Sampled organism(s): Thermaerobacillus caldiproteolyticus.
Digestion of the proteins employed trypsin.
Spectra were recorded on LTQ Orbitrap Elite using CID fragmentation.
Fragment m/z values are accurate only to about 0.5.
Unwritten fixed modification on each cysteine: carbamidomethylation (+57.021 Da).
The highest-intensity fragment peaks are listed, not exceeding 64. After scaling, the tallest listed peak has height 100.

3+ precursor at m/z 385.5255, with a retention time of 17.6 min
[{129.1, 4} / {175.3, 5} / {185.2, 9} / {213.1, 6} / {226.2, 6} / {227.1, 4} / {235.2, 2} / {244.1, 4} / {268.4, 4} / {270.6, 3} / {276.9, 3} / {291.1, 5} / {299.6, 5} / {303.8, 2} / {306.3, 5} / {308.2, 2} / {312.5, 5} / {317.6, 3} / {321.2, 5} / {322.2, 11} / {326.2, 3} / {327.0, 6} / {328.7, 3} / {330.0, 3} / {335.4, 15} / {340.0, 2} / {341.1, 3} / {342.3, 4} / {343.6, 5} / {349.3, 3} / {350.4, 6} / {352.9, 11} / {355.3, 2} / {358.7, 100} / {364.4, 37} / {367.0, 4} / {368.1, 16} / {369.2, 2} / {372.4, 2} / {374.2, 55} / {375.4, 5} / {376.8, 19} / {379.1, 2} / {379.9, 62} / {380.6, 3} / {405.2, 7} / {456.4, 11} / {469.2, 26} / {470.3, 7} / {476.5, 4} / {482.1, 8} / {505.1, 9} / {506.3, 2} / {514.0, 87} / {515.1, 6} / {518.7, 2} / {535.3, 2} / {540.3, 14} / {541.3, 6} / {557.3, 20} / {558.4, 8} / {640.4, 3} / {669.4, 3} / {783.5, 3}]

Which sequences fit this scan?
1) KDKNEAM(ox)FR [99%]

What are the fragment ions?
y1 at 175.3; y2 at 322.2; y3 at 469.2; y4 at 540.3; y5^2+ at 335.4; y6 at 783.5; y7^2+ at 456.4; y8^2+ at 514.0; b2 at 244.1; y8-H2O^2+ or y8-NH3^2+ at 505.1; precursor-H2O^3+ at 379.9; y3 M+1 at 470.3; y4 M+1 at 541.3

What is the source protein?
Leucine dehydrogenase (HNR31_000140, A0A7V9Z3N7), residues 89 to 97.

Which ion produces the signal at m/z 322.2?
The m/z 322.2 peak is y2, meaning the last 2 residues (FR), charge 1+.